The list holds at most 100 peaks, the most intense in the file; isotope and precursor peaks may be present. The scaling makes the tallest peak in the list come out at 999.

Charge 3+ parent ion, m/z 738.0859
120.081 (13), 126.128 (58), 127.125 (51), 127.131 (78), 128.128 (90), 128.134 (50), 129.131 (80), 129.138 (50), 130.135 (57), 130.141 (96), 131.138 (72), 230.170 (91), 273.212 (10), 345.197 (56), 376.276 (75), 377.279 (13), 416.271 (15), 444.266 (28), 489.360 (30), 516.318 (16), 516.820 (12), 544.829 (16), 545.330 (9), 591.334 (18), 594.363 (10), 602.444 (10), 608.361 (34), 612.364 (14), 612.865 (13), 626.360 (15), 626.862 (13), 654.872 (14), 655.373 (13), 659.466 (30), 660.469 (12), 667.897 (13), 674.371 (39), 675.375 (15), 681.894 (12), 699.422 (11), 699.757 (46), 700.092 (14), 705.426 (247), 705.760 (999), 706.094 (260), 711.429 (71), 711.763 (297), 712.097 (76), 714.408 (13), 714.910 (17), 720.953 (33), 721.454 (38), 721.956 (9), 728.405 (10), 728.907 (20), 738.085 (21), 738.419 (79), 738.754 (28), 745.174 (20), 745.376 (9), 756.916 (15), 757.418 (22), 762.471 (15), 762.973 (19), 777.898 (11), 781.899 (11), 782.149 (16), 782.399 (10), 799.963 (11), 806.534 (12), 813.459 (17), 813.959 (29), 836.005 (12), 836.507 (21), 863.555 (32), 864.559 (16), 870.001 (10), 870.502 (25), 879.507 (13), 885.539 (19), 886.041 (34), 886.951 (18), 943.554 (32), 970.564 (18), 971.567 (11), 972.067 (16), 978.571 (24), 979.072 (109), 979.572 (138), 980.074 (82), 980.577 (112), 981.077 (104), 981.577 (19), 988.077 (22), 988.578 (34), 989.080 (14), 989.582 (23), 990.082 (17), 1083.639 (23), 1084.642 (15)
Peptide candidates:
1. [TMT6plex]-DVFT[Phospho]K[TMT6plex]GYGFGLIK[TMT6plex] (0.99)
Calculated mass: 2211.2313 Da
Explained intensity: 39%
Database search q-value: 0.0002
Protein: Non-selective voltage-gated ion channel VDAC1 (Vdac1, Q60932)
Position in protein: 29-41
Species: Mus musculus
Precursor neutral mass: 2211.236 Da
Stretches of unproven order: G6-Y7
Assignments:
120.081 immonium F
126.128 reporter
127.125 reporter
127.131 reporter
128.128 reporter
128.134 reporter
129.131 reporter
129.138 reporter
130.135 reporter
130.141 reporter
131.138 reporter
230.170 tag ion
345.197 b1+
376.276 y1+
377.279 y1+ 13C
416.271 a2+
444.266 b2+
489.360 y2+
516.318 b5-H3PO4++
516.820 b5-H3PO4++ 13C
544.829 b6-H3PO4++
545.330 b6-H3PO4++ 13C
591.334 b3+
602.444 y3+
626.360 b7-H3PO4++
626.862 b7-H3PO4++ 13C
654.872 b8-H3PO4++
655.373 b8-H3PO4++ 13C
659.466 y4+
660.469 y4+ 13C
674.371 b4-H3PO4+
675.375 b4-H3PO4+ 13C
705.426 precursor-H3PO4+++
720.953 y9++
721.454 y9++ 13C
721.956 y9++ 13C2
728.405 b9-H3PO4++
738.085 precursor+++
756.916 b10-H3PO4++
757.418 b10-H3PO4++ 13C
762.471 y10-H3PO4++
762.973 y10-H3PO4++ 13C
806.534 y5+
813.459 b11-H3PO4++
813.959 b11-H3PO4++ 13C
836.005 y11-H3PO4++
836.507 y11-H3PO4++ 13C
863.555 y6+
864.559 y6+ 13C
870.001 b12-H3PO4++
885.539 y12-H3PO4++
886.041 y12-H3PO4++ 13C
1083.639 y8+
1084.642 y8+ 13C

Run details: The sample comes from Mus musculus. Recorded for this sample: strain: C57BL/6J; material: quadriceps muscle; extract: TiO2 phosphopeptide enrichment (acetyl-lysine flow-through); sex: male; mixed groups: young, aged, aged + Corylin, pooled reference. The digest was prepared with trypsin. Source instrument: Orbitrap Fusion Lumos.